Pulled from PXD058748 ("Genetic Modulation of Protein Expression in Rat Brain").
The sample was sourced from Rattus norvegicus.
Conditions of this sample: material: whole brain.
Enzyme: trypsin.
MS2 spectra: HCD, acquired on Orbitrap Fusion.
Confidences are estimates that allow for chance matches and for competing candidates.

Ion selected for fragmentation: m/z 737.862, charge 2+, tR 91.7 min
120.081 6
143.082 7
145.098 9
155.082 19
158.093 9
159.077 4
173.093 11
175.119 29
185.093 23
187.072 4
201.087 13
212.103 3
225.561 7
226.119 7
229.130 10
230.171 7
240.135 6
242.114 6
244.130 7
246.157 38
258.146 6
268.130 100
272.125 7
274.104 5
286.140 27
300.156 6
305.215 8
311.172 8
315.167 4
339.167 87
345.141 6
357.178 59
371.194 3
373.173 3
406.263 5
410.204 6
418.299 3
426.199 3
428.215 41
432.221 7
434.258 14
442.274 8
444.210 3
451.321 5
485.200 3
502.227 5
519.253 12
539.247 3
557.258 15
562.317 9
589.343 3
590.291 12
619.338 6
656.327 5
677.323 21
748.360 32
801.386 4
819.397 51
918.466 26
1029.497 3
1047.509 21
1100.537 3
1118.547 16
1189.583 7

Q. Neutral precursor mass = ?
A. By the relation M = (m/z − 1.00728) × 2, M is 1473.709 Da.

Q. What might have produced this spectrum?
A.
- (+42.01)-AATAAEVAASASGEAR, high

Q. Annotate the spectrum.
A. [(268.130, "b3-18"), (339.167, "b4-18"), (357.178, "b4"), (819.397, "y9"), (428.215, "b5"), (246.157, "y2"), (748.360, "y8"), (175.119, "y1"), (286.140, "b3"), (918.466, "y10"), (185.093, "b2"), (1047.509, "y11"), (677.323, "y7"), (155.082, "int. AT-18"), (1118.547, "y12"), (557.258, "b6"), (201.087, "int. AE"), (590.291, "y6"), (519.253, "y5"), (173.093, "int. AT"), (229.130, "y2-17"), (145.098, "int. AT-28"), (158.093, "y1-17"), (432.221, "y4"), (1189.583, "y13"), (244.130, "int. ATA"), (143.082, "int. AA"), (226.119, "int. ATA-18"), (272.125, "int. AAE"), (258.146, "a3"), (300.156, "int. AEV"), (345.141, "int. ASGE"), (410.204, "y9^2"), (502.227, "y5-17"), (274.104, "int. SGE"), (656.327, "b7"), (187.072, "int. GE"), (159.077, "int. AS"), (315.167, "int. ATAA"), (801.386, "y9-18"), (373.173, "int. TAAE"), (539.247, "b6-18"), (1029.497, "y11-18"), (371.194, "int. AAEV")]

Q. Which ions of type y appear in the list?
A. y1, y2, y4, y5, y6, y7, y8, y9, y10, y11, y12 and y13.

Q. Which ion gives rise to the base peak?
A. You are looking at b3-18 at m/z 268.130, which corresponds to the first 3 residues (AAT), charge 1+ after loss of water.

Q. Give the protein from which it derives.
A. Hypoxia inducible factor 1 subunit alpha inhibitor (Hif1an, B0BNG5), residues 32 to 47.

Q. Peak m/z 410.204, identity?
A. mz=410.204; ion=y9^2; description=the last 9 residues (AASASGEAR), charge 2+